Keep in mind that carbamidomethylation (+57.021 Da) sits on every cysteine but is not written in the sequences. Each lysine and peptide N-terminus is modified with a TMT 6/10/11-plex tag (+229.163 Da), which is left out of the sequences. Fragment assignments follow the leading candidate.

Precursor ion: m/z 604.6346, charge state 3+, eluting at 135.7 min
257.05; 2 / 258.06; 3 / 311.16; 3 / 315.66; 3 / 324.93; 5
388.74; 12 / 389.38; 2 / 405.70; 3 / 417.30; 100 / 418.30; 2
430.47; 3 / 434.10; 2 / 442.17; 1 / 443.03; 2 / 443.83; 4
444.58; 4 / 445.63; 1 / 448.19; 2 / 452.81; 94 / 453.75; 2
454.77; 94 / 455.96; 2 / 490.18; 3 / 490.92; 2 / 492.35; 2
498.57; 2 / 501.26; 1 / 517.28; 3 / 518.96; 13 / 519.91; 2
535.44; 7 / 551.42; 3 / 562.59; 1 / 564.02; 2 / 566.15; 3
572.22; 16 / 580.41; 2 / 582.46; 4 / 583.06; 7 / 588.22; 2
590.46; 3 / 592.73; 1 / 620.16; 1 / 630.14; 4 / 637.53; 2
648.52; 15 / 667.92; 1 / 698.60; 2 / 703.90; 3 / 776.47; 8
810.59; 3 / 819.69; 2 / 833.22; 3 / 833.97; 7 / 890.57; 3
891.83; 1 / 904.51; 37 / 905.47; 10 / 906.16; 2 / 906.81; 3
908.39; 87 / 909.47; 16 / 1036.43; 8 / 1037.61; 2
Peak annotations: 908.39 y8, 454.77 y8++, 490.18 y9++, 1036.43 y10, 518.96 y10++, 448.19 b2, 535.44 b3, 648.52 b4, 776.47 b5, 388.74 b5++, 417.30 b6++, 904.51 b7, 452.81 b7++, 405.70 y8-H3PO4++, 590.46 y12-H3PO4++, 517.28 b3-H2O, 572.22 precursor-H3PO4+++, 905.47 b7 isotope, 909.47 y8 isotope, 1037.61 y10 isotope
Candidate: AFSIQGAPSDS[Phospho]GPLR (fair); alternatively AFSIQGAPS[Phospho]DSGPLR (speculative)
The peaks do not settle the modification site.
Neutral mass: 1810.882 Da

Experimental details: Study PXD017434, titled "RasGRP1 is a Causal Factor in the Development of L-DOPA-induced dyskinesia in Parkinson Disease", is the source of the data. Organism of origin: Mus musculus. Recorded for this sample: material: striatum; treatment: L-DOPA; extract: phosphopeptide enrichment (Fe-NTA). Proteins were cut into peptides with trypsin. Acquisition details: instrument Orbitrap Fusion, fragmentation CID. Fragment tolerance: 0.5 m/z.